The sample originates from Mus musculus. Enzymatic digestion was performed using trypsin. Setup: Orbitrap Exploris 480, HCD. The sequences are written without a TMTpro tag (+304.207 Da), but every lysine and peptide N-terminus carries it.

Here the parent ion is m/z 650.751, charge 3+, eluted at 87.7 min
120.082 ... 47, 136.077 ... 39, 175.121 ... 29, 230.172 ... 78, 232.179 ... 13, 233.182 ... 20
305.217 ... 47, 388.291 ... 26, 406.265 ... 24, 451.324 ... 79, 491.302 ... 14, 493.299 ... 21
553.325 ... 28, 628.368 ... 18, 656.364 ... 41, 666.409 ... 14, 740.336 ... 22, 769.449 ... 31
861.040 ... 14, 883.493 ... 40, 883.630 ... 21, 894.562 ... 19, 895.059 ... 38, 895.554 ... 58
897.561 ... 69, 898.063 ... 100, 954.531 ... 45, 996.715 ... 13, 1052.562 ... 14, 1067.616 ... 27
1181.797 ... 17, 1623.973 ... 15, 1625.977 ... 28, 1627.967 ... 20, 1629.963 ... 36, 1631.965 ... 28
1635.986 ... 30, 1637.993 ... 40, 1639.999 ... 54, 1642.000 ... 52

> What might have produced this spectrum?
{"TSYLNALKK": "confident"}

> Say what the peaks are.
y1	451.324
cleaved tag	305.217
b6	954.531
b3	656.364
b5	883.493
imm Y	136.077
b4	769.449
b7	1067.616
b1	406.265
b2	493.299
y2	883.630
a3	628.368
y5	1181.797
y3	996.715

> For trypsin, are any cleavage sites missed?
Missed cleavages: 1; C-terminal to K8.